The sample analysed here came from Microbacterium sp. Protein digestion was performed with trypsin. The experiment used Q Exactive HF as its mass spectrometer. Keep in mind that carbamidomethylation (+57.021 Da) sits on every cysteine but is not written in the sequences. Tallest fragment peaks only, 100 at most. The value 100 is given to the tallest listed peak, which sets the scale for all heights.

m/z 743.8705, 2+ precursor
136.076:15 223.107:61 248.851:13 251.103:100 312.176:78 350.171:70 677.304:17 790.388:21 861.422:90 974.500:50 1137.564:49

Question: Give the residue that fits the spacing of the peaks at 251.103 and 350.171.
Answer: Peak-to-peak difference 99.068; matches valine (V), residue mass 99.068.

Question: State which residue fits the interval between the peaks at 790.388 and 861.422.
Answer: Taking the difference yields 71.034, in agreement with alanine (A), residue mass 71.037.

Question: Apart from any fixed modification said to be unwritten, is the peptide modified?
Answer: No modifications to list.

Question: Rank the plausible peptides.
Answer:
* SYVYLALSYDHR - 0.99

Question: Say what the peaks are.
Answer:
312.176	y(2)
677.304	y(5)
790.388	y(6)
861.422	y(7)
974.500	y(8)
1137.564	y(9)
251.103	b(2)
350.171	b(3)
223.107	a(2)
136.076	Imm-Y

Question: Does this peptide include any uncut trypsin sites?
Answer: Missed cleavages: none.

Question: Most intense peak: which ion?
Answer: The peak at m/z 251.103 belongs to b(2), i.e. the first 2 residues (SY), charge 1+.

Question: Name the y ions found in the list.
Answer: y2, y5, y6, y7, y8 and y9.

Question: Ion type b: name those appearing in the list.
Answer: b2 and b3.